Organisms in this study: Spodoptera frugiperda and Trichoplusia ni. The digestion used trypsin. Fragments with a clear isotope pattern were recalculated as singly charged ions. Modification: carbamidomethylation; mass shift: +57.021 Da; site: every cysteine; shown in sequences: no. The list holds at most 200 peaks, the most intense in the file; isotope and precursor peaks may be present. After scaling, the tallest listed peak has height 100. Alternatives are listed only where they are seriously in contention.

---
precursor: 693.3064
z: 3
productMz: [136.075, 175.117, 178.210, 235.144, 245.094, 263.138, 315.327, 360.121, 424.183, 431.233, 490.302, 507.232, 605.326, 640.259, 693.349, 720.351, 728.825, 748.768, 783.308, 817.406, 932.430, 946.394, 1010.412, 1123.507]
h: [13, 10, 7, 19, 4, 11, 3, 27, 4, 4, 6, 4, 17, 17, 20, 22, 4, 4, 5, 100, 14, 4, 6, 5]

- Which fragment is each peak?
  175.117 (y1 +R), 490.302 (y4 +TIT), 605.326 (y5 +D), 720.351 (y6 +D), 817.406 (y7 +P), 932.430 (y8 +D), 728.825 (y13++), 263.138 (b2 +VY), 507.232 (b4 +PM[Oxidation]), 235.144 (a2), 245.094 (internal PM[Oxidation]), 360.121 (internal PM[Oxidation]D), 424.183 (internal DPPN), 640.259 (internal PPNDTD), 136.075 (immonium Y)

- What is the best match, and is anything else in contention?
  1. VYPM[Oxidation]DPPNDTDPDDTITR 99%

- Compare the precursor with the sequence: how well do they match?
  Computed m/z 693.3055, giving +1.3 ppm error.